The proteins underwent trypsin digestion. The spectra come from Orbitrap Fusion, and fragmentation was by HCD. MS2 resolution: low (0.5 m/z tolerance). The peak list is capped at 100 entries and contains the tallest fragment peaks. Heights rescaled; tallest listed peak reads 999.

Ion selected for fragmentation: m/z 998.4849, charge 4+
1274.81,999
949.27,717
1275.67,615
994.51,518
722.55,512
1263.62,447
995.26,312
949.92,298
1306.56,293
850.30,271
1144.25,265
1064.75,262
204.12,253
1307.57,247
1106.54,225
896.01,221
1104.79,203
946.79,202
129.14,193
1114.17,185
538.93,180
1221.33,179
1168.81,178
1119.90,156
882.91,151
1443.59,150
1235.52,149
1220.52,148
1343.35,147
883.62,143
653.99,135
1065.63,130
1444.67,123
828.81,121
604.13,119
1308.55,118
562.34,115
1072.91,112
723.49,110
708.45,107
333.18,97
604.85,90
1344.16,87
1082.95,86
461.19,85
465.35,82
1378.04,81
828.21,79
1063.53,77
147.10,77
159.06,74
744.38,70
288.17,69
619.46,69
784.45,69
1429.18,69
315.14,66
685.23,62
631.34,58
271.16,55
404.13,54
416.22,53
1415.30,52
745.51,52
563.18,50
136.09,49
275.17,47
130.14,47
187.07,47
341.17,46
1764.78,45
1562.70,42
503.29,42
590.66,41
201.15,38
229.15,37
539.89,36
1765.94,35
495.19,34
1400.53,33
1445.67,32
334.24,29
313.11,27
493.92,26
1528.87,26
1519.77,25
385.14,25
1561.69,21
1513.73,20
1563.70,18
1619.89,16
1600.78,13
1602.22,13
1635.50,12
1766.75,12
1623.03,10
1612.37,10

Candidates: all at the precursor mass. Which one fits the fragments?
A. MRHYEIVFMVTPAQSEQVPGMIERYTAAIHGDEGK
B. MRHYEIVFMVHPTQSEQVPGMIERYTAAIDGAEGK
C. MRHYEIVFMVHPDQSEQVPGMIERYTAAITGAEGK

C = MRHYEIVFMVHPDQSEQVPGMIERYTAAITGAEGK.

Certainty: confident
Identified fragments: y1 147.10 | y2 204.12 | y3 333.18 | y4 404.13 | y5 461.19 | y6 562.34 | y12^2+ 619.46 | y17 1764.78 | y17^2+ 882.91 | y21^2+ 1104.79 | y22^2+ 1168.81 | y24^2+ 1274.81 | y24^3+ 850.30 | y25^2+ 1343.35 | y25^3+ 896.01 | y33^3+ 1235.52 | b2 288.17 | b7^2+ 465.35 | b8^2+ 538.93 | b10 1306.56 | b10^2+ 653.99 | b11 1443.59 | b11^2+ 722.55 | b13^2+ 828.81 | b17^2+ 1064.75 | b18^2+ 1114.17 | b23^2+ 1378.04 | b28^3+ 1106.54 | b29^3+ 1144.25 | b33^3+ 1263.62 | y1-H2O 129.14 | y2-NH3 187.07 | y3-H2O 315.14 | y11-H2O 1063.53 | b2-NH3 271.16 | b32^3+ or y12-NH3 1220.52 | immonium Y 136.09 | y6 iso1 563.18 | b10 iso1 1307.57 | b11 iso1 1444.67